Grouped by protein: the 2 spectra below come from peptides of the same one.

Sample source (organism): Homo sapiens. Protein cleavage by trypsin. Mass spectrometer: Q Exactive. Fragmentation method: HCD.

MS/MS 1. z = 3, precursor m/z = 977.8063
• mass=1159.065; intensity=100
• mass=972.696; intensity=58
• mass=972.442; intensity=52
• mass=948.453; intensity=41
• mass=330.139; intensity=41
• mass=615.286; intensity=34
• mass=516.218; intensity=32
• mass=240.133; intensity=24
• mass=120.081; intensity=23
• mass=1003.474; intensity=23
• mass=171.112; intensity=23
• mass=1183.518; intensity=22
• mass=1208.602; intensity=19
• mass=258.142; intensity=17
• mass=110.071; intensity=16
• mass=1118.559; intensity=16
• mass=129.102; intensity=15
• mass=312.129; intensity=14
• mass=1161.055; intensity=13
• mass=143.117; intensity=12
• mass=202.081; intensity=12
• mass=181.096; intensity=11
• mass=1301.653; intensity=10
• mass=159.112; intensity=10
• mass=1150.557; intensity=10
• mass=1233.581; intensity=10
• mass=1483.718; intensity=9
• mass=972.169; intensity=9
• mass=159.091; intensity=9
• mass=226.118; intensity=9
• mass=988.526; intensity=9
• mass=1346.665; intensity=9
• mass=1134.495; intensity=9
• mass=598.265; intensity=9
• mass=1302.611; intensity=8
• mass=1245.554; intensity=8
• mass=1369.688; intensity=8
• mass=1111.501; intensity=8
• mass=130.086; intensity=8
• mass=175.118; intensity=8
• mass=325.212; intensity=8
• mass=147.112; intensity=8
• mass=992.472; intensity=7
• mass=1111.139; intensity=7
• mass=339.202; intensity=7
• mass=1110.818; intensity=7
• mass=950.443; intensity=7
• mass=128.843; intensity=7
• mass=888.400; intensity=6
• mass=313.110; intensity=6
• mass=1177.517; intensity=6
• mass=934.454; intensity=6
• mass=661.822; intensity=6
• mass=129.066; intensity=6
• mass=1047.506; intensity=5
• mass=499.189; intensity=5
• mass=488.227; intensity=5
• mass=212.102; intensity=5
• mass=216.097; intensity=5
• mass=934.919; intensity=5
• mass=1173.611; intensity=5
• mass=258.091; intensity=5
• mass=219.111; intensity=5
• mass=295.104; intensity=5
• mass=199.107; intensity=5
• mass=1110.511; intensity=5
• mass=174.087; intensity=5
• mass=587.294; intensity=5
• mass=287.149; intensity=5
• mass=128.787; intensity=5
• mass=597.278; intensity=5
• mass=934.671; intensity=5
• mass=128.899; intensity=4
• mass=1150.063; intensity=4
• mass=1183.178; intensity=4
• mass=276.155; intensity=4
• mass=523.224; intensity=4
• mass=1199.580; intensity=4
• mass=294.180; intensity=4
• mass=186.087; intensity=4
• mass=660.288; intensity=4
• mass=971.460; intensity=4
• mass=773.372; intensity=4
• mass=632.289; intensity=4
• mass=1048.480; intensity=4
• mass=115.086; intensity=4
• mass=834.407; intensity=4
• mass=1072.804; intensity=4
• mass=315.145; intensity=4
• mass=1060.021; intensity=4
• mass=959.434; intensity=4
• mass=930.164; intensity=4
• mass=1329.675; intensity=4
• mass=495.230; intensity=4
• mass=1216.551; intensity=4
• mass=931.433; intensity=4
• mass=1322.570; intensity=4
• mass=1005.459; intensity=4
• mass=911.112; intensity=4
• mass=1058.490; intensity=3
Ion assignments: {"y1 +R": 175.118, "y8": 948.453, "y10 +AV": 1118.559, "y11 +D": 1233.581, "y12 +L": 1346.665, "y13 +H": 1483.718, "y18 2+": 1003.474, "y19 2+ +L": 1060.021, "y21 2+ +PT": 1159.065, "y22 2+ +V": 1208.602, "b2 +NS": 202.081, "b3 +Q": 330.139, "b4 +W": 516.218, "b5 +V": 615.286, "y8-NH3": 931.433, "y11-NH3": 1216.551, "y21-H2O 2+": 1150.063, "y21-NH3 2+": 1150.557, "b3-H2O": 312.129, "b3-NH3": 313.110, "b4-NH3": 499.189, "b5-H2O": 597.278, "b5-NH3": 598.265, "a2": 174.087, "a5": 587.294, "internal-AV-CO": 143.117, "internal-AV": 171.112, "internal-PT-H2O": 181.096, "internal-PT": 199.107, "internal-PN": 212.102, "internal-SQ": 216.097, "internal-PC(+57.02)": 258.091, "internal-QW-CO": 287.149, "internal-QW": 315.145, "internal-PNSSH": 523.224, "immonium H": 110.071, "immonium W": 159.091}
Call: NSQWVPTLPNSSHHLDAVPC(+57.02)STTINR
Chance of being right: 0.99
Other candidates: none

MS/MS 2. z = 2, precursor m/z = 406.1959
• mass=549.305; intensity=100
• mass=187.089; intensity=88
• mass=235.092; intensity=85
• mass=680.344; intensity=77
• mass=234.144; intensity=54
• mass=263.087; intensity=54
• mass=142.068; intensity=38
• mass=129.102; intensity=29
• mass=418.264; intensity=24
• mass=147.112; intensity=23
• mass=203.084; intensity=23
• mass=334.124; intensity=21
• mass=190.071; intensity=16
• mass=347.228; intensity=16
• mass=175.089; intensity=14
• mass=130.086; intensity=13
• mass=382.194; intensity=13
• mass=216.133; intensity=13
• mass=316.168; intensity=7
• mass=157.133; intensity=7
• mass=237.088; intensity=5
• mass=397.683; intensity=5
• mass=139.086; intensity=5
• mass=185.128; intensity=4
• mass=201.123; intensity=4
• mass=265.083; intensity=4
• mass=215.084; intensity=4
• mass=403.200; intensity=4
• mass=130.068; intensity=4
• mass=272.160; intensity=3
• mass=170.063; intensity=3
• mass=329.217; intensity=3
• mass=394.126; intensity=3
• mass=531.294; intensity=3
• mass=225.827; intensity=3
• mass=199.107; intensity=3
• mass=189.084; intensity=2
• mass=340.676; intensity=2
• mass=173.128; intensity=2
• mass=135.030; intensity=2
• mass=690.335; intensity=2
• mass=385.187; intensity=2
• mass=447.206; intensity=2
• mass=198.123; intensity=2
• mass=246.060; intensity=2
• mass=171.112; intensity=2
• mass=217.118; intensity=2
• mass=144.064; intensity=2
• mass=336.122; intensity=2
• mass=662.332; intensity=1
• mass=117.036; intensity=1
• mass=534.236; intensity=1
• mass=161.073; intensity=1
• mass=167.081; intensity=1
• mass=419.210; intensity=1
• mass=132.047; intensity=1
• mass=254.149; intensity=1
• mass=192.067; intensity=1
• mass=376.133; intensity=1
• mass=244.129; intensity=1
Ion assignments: {"y1 +K": 147.112, "y2 +S": 234.144, "y3 +L": 347.228, "y4 +A": 418.264, "y5 +M": 549.305, "y6 +M": 680.344, "y6 2+": 340.676, "b2 +MM": 263.087, "b3 +M": 394.126, "y1-H2O": 129.102, "y1-NH3": 130.086, "y2-H2O": 216.133, "y2-NH3": 217.118, "y3-H2O": 329.217, "y4-NH3 2+": 201.123, "y5-H2O": 531.294, "y6-H2O": 662.332, "a2": 235.092, "parent-NH3 2+": 397.683, "internal-AL-CO": 157.133, "internal-MA-CO": 175.089, "internal-AL": 185.128, "internal-MA": 203.084, "internal-ALS-H2O": 254.149, "internal-ALS": 272.160, "internal-MAL": 316.168, "internal-MMA": 334.124, "internal-MALS": 403.200, "internal-MMAL": 447.206}
Call: MMMALSK
Chance of being right: 0.99
Other candidates: none

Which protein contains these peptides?
SWI/SNF-related matrix-associated actin-dependent regulator of chromatin subfamily B member 1 (SMARCB1, Q12824).

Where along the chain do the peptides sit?
MMMALSK (2-8), NSQWVPTLPNSSHHLDAVPCSTTINR (128-153).

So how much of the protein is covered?
Of the 385 residues in the protein, the peptides cover 33, or 9%.